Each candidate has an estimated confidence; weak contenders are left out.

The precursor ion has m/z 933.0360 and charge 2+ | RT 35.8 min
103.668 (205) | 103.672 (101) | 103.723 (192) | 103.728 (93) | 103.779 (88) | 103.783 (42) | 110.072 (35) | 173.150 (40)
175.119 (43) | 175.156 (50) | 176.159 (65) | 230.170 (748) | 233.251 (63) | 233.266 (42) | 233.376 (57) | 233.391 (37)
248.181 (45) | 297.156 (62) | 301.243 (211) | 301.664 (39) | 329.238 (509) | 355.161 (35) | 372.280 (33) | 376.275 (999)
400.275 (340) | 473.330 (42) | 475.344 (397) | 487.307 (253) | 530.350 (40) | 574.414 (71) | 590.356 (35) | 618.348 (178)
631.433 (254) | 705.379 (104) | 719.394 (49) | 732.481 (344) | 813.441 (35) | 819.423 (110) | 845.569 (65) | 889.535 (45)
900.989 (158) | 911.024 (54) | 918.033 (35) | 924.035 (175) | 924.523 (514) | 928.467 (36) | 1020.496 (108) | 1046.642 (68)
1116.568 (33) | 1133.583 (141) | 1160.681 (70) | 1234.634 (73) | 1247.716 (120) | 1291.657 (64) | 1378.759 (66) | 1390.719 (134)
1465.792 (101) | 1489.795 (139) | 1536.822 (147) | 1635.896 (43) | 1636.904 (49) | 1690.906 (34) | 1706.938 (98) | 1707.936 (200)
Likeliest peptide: [TMT6plex]-VASMSNNSITGVVK[TMT6plex] (confident)
Modified residues: a TMT 6/10/11-plex tag on the N-terminus and a TMT 6/10/11-plex tag on K14 | Chemical formula: C74[13C]8H143N19[15N]2O25S | Calculated mass: 1864.0494 Da | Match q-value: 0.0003
What each peak is: 376.275 (y(1)), 230.170 (whole tag), 924.523 (p-NH3^2+), 329.238 (b(1)), 475.344 (y(2)), 732.481 (y(5)), 400.275 (b(2)), 631.433 (y(4)), 487.307 (b(3)), 301.243 (a(1)), 618.348 (b(4)), 924.035 (p-H2O^2+), 1536.822 (y(13)), 1133.583 (b(9)), 1489.795 (b(13)), 1390.719 (b(12)), 1247.716 (y(10)), 819.423 (b(6)), 1020.496 (b(8)), 705.379 (b(5)), 1465.792 (y(12)), 1234.634 (b(10)), 574.414 (y(3)), 1160.681 (y(9)), 1046.642 (y(8)), 1378.759 (y(11)), 845.569 (y(6)), 1291.657 (b(11)), 590.356 (a(4)), 372.280 (a(2))

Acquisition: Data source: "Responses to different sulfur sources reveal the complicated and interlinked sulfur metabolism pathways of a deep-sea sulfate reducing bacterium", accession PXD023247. Sample from Oceanidesulfovibrio marinus. The sample: run type: fraction series; strain: CS1; material: cells. Enzyme: trypsin. Instrument: Q Exactive Plus; fragmentation: HCD.